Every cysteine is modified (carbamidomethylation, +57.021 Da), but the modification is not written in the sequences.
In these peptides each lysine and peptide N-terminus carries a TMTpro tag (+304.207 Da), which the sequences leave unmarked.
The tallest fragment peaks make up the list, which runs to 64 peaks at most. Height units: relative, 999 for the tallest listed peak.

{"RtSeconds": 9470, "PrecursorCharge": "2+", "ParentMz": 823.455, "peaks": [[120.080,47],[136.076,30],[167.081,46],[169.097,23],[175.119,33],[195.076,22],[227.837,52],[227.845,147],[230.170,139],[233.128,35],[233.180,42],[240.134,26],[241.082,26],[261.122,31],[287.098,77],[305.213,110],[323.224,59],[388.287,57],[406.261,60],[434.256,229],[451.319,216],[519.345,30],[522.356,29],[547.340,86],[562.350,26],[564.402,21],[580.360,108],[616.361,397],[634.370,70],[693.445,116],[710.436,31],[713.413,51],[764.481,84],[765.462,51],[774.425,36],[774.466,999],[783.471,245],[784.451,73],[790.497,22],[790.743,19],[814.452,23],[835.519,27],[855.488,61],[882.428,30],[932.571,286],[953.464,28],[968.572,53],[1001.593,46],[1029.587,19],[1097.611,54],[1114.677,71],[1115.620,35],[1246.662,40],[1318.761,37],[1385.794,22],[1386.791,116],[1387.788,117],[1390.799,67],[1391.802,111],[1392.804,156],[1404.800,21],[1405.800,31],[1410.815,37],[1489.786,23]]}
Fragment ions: [(169.10, "internal PA"), (240.13, "internal PAA"), (305.21, "intact tag"), (406.26, "a1"), (434.26, "b1"), (451.32, "y1"), (519.35, "a2"), (547.34, "b2"), (562.35, "y2-H2O"), (580.36, "y2"), (616.36, "b3-H3PO4"), (693.45, "y3"), (713.41, "b4-H3PO4"), (764.48, "y4"), (774.47, "prec-H3PO4^2"), (784.45, "b5-H3PO4"), (814.45, "prec-H2O^2"), (835.52, "y5"), (855.49, "b6-H3PO4"), (882.43, "b5"), (932.57, "y6"), (953.46, "b6"), (968.57, "b7-H3PO4"), (1001.59, "y7-H3PO4"), (1097.61, "b8-H3PO4"), (1114.68, "y8-H3PO4")]
Peptide call: ELS(+79.97)PAALEK (confidence 99%)
Elemental formula: C58[13C]14H123N12[15N]4O24P
Theoretical neutral mass: 1644.8985 Da
Explained intensity: 60%
Backbone bonds with an ion: 8 of 8
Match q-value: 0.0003
Order not fixed by the main ion series: none

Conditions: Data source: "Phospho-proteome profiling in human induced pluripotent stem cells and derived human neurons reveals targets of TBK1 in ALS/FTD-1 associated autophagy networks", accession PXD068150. The sample analysed here came from Homo sapiens. Sample conditions: method: TMTpro 18-plex, Orbitrap HCD MS2. Cleavage enzyme: trypsin. Dissociation method: HCD.